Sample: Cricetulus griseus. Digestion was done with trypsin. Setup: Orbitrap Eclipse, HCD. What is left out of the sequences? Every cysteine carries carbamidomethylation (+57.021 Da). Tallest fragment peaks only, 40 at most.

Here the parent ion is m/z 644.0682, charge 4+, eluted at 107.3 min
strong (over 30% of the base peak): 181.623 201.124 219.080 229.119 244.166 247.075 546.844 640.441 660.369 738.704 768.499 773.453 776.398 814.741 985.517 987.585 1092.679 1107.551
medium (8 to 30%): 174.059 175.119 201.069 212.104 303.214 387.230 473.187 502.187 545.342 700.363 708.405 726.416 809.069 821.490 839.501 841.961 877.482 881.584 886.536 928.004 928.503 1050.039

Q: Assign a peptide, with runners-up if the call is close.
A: MDIDEDTAEKFYQTLLDLEKR (confidence 99%)

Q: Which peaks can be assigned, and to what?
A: y1 +R (175.119), y2 +K (303.214), y4 +LE (545.342), y5 +D (660.369), y6 +L (773.453), y6++ (387.230), y7 +L (886.536), y8 +T (987.585), y13++ (841.961), y14++ +A (877.482), y15++ +T (928.004), y16++ +D (985.517), y17++ +E (1050.039), y17+++ (700.363), y18++ +D (1107.551), y18+++ (738.704), y19+++ +I (776.398), y20+++ +D (814.741), b2 +MD (247.075), a2 (219.080), internal DI (229.119), internal DIDE (473.187), y15++ M+1 (928.503)
Further peaks fit a co-eluting peptide: VTIAQGGVLPNIQAVLLPK, charge 3, m/z 644.40; its peaks: b2 (201.124), y2 (244.166), y6 (640.441), b8 (726.416), y7 (768.499), b9 (839.501), y8 (881.584), y10 (1092.679)